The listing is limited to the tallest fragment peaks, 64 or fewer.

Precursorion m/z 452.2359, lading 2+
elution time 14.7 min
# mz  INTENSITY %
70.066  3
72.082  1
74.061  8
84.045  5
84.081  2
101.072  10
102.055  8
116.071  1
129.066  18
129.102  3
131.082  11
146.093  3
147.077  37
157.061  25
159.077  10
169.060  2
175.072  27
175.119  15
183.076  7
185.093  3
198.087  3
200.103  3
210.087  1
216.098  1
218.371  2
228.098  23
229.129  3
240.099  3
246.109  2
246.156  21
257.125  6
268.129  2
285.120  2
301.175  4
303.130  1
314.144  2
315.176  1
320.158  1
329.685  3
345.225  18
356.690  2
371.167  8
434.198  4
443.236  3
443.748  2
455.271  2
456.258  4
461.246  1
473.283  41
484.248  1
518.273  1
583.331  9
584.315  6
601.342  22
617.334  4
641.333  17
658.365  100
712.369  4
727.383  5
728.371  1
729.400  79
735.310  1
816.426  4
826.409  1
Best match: SSAGQQVAR
Confidence: 99%
Elemental formula: C35H62N14O14; Theoretical neutral mass: 902.4570 Da; Share of listed intensity explained: 85%; Cleavages seen: 8 of 8; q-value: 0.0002; Protein: Basement membrane-specific heparan sulfate proteoglycan core protein (HSPG2, P98160); Location: 1937-1945; Taxon: Homo sapiens; Measured neutral mass: 902.457 Da; Order not fixed by the main ion series: none
Assignments: {"y1": 175.119, "y2": 246.156, "y3": 345.225, "y4": 473.283, "y5": 601.342, "y5^2+": 301.175, "y6": 658.365, "y6^2+": 329.685, "y7": 729.400, "y8": 816.426, "b2": 175.072, "b3": 246.109, "b4": 303.130, "y2-17": 229.129, "y4-18": 455.271, "y4-17": 456.258, "y5-17": 584.315, "y6-17": 641.333, "y7-17": 712.369, "y7-17^2+": 356.690, "b2-18": 157.061, "b3-18": 228.098, "b4-18": 285.120, "a2": 147.077, "parent-18^2+": 443.236, "AG internal": 129.066, "SA-28 internal": 131.082, "SA internal": 159.077, "SAG-18 internal": 198.087, "SAG internal": 216.098, "QQ internal": 257.125, "GQQ internal": 314.144, "imm(V)": 72.082, "imm(Q-17)": 84.045, "imm(Q)": 101.072}

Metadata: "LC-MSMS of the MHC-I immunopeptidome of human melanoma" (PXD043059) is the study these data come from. This one is from Homo sapiens. These are peptides measured without any protease digest. MS instrument: orbitrap.